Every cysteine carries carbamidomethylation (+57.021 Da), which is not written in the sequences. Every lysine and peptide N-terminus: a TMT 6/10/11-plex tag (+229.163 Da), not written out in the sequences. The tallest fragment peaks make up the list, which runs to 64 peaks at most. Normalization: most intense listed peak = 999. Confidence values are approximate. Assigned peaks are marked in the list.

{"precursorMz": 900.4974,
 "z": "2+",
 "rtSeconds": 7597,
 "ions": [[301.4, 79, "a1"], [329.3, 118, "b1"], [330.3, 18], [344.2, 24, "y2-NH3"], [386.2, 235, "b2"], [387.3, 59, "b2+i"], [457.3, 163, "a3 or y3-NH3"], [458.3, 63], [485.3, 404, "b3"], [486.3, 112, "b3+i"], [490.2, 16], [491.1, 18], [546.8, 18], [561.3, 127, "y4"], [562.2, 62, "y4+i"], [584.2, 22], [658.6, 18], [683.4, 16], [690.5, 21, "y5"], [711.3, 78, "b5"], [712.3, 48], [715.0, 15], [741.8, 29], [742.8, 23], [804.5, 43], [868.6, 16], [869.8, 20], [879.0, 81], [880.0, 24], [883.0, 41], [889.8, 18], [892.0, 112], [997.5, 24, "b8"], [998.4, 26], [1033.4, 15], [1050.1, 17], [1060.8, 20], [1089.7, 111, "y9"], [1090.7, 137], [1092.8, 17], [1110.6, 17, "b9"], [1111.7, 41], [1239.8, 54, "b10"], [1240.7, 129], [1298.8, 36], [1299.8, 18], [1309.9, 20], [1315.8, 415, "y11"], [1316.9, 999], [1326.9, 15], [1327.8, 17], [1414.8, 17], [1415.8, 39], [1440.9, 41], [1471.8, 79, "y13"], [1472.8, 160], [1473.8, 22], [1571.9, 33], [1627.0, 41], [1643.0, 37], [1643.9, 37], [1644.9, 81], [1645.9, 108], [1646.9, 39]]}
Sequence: VGVPEGQTLESLWR (confidence 99%)
Molecular formula: C78[13C]4H131N20[15N]O24
Calculated monoisotopic mass: 1798.9780 Da
Error: +1.2 ppm
Share of listed intensity explained: 44%
Protein: Glucosamine-6-phosphate deaminase 1 (PAPYR_3177, A0ABQ8USP2)
Protein positions: 156-169
Protein's organism: Paratrimastix pyriformis
Precursor neutral mass: 1798.980 Da

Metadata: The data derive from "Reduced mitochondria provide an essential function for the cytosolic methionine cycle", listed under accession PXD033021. Biological source: Paratrimastix pyriformis. For digestion, trypsin was used. Note that the data were acquired on Orbitrap Fusion with CID fragmentation. Low-resolution MS/MS; allow 0.5 m/z on fragment masses.